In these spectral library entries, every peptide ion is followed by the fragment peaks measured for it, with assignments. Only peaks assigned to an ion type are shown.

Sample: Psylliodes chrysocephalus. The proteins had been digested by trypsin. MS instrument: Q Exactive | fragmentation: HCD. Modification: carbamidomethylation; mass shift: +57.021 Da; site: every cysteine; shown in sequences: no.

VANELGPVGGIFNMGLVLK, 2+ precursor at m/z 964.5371
147.113 8 y1
171.113 10 b2
186.087 9 int AN
216.098 5 int NE-CO
226.082 8 int NE-H2O
243.134 7 int EL
244.093 33 int NE
254.149 5 int GPV
260.197 14 y2
285.156 26 b3
311.171 4 int GPVG
315.130 21 int ANE
339.165 8 int NEL-H2O
357.177 21 int NEL
359.265 10 y3
386.203 15 a4
397.170 10 b4-NH3
414.198 49 b4
424.253 5 int PVGGI
428.213 19 int ANEL
499.288 15 a5
510.256 7 b5-NH3
527.283 15 b5
529.371 13 y5
556.313 4 a6
567.277 11 b6-NH3
584.305 9 b6
660.413 8 y6
664.328 5 b7-NH3
672.889 13 y13^2
701.401 12 y14^2
763.400 5 b8-NH3
774.459 12 y7
921.524 23 y8
1034.607 5 y9
1091.629 18 y10
1148.651 57 y11
1247.721 6 y12
1344.771 68 y13
1401.792 100 y14
1514.878 19 y15
Confidence: firm

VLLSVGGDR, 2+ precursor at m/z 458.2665
72.081 34 immonium V
86.097 63 immonium L/I
158.092 2 y1-NH3
159.112 2 int SV-CO
173.128 5 int LS-CO
175.119 18 y1
185.165 100 a2
187.108 1 int SV
199.181 7 int LL-CO
201.123 8 int LS
213.160 80 b2
227.175 5 int LL
326.243 6 b3
347.167 3 y3
352.189 2 y7^2
387.162 4 y4-NH3
395.266 3 b4-H2O
404.189 33 y4
413.276 1 b4
503.257 21 y5
590.289 58 y6
685.366 3 y7-H2O
703.373 57 y7
816.455 5 y8
Confidence: firm

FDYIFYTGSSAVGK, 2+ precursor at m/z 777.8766
120.081 31 immonium F
129.102 13 y1-H2O
130.087 5 y1-NH3
136.076 100 immonium Y
147.112 8 y1
171.113 4 int AV
186.123 5 y2-H2O
204.135 17 y2
233.165 5 int IF-CO
235.107 13 a2
249.159 23 int YI-CO
261.159 7 int IF
263.102 44 b2
277.155 9 int YI
279.097 8 int DY
303.202 9 y3
374.241 8 y4
392.182 8 int DYI
398.172 4 a3
426.165 70 b3
461.274 7 y5
511.256 11 a4
539.250 10 b4
548.305 4 y6
605.326 19 y7
706.374 29 y8
869.436 40 y9
998.501 5 y10-H2O
1016.505 63 y10
1129.585 13 y11
1292.658 4 y12
Confidence: firm